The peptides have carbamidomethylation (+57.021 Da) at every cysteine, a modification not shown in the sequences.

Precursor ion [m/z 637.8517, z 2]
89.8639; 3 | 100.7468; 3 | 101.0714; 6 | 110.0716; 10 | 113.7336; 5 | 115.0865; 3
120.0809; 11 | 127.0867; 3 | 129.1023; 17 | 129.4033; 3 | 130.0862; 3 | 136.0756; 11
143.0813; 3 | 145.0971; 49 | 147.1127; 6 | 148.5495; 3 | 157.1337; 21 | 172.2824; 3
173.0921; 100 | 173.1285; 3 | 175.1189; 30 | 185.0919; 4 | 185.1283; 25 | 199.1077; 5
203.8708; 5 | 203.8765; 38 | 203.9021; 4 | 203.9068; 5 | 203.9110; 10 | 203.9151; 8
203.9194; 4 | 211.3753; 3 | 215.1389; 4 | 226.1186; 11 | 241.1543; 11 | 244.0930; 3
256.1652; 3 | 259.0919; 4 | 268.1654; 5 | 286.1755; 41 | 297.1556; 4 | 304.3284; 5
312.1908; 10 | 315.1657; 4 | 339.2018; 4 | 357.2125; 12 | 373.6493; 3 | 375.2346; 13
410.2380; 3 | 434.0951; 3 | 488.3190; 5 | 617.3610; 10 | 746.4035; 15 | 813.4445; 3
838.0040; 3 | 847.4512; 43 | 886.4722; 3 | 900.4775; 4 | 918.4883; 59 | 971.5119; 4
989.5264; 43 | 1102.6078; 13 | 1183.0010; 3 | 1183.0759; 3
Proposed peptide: TALAATEELSIR
Assignment confidence: secure
Calculated monoisotopic mass: 1273.6878 Da
Share of listed intensity explained: 67%
Cleavages seen: 9 of 11
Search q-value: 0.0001
Precursor neutral mass: 1273.689 Da
Order not shown by the fragments: T1-A2, S10-I11
Fragment ions: internal AA-28 (115.0865) | internal AA (143.0813) | a2 (145.0971) | internal AL-28 (157.1337) | b2 (173.0921) | y1 (175.1189) | internal AL (185.1283) | internal ALA (256.1652) | internal EE (259.0919) | b3-18 (268.1654) | b3 (286.1755) | b4-18 (339.2018) | b4 (357.2125) | y3 (375.2346) | b5-18 (410.2380) | y4 (488.3190) | y5 (617.3610) | y6 (746.4035) | y7 (847.4512) | y8 (918.4883) | y9-18 (971.5119) | y9 (989.5264) | y10 (1102.6078)

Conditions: The protease used was trypsin. The peptides were measured on Q Exactive.